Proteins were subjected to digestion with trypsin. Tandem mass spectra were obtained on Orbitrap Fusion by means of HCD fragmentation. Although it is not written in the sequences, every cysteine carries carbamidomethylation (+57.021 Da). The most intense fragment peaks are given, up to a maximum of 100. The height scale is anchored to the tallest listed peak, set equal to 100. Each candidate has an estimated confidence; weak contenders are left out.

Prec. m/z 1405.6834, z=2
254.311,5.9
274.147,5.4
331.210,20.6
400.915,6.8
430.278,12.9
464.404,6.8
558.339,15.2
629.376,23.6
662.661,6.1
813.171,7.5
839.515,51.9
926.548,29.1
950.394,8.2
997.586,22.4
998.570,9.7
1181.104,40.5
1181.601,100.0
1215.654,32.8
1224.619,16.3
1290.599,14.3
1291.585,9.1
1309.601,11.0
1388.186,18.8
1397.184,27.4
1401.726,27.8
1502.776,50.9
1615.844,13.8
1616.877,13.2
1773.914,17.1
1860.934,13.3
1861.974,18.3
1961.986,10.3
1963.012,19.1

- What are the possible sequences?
  SSSTSPSGSATSGTITWW[Dioxidation]ASPIAQVGVR
Reliability: 90%

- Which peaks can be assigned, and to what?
  331.21 is y3 | 430.28 is y4 | 558.34 is y5 | 629.38 is y6 | 839.52 is y8 | 926.55 is y9 | 950.39 is b11 | 997.59 is y10 | 1181.10 is y23^2+ | 1181.60 is y23^2+ M+1 | 1215.65 is y11 | 1224.62 is y24^2+ | 1290.60 is b15-18 | 1397.18 is p-17^2+ | 1401.73 is y12 | 1502.78 is y13 | 1615.84 is y14 | 1773.91 is y16 | 1860.93 is y17 | 1961.99 is y18

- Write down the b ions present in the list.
  b11.

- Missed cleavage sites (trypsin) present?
  None.